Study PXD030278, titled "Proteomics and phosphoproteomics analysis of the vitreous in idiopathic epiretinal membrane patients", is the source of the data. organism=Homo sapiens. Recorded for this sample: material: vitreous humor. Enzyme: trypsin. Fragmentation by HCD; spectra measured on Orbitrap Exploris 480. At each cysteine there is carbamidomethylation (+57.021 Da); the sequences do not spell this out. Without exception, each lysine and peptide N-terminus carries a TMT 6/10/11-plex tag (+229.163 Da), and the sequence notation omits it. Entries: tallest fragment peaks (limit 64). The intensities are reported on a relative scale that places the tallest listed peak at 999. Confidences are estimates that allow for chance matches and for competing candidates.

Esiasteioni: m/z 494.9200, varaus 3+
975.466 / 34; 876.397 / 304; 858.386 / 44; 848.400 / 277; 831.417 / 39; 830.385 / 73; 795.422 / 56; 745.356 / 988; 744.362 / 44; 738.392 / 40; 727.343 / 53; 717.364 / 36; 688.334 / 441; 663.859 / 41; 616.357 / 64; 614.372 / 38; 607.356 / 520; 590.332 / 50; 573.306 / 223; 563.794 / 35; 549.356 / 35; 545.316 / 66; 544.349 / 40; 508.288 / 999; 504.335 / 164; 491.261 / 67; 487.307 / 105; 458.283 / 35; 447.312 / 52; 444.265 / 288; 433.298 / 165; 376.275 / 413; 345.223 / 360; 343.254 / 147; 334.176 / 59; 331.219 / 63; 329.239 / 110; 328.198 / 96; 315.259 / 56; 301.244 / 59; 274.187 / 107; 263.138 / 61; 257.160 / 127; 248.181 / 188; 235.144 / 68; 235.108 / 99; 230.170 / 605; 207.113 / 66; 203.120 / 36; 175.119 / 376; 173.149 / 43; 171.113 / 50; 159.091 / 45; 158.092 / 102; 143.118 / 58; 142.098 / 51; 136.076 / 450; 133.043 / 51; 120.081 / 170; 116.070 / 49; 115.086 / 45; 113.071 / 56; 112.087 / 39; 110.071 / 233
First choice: VDEDGMVYAVR
Estimated confidence: 0.99
PTMs: only the fixed ones
Molecular formula: C61[13C]4H104N15[15N]O21S
Theoretical neutral mass: 1481.7387 Da
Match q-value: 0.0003
Protein match: Cadherin-2 (CDH2, P19022)
Organism: Homo sapiens
Neutral mass: 1481.738 Da
Order taken from the database: none
Assignments: 175.119 = y1; 274.187 = y2; 345.223 = y3; 508.288 = y4; 607.356 = y5; 738.392 = y6; 795.422 = y7; 329.239 = b1; 444.265 = b2; 573.306 = b3; 688.334 = b4; 745.356 = b5; 876.397 = b6; 975.466 = b7; 158.092 = y1-NH3; 257.160 = y2-NH3; 328.198 = y3-NH3; 491.261 = y4-NH3; 590.332 = y5-NH3; 727.343 = b5-H2O; 858.386 = b6-H2O; 301.244 = a1; 545.316 = a3; 717.364 = a5; 848.400 = a6; 143.118 = internal-AV-CO; 171.113 = internal-AV; 207.113 = internal-YA-CO; 235.108 = internal-YA; 235.144 = internal-VY-CO; 263.138 = internal-VY; 334.176 = internal-VYA; 112.087 = imm. R-NH3; 136.076 = imm. Y; 230.170 = intact tag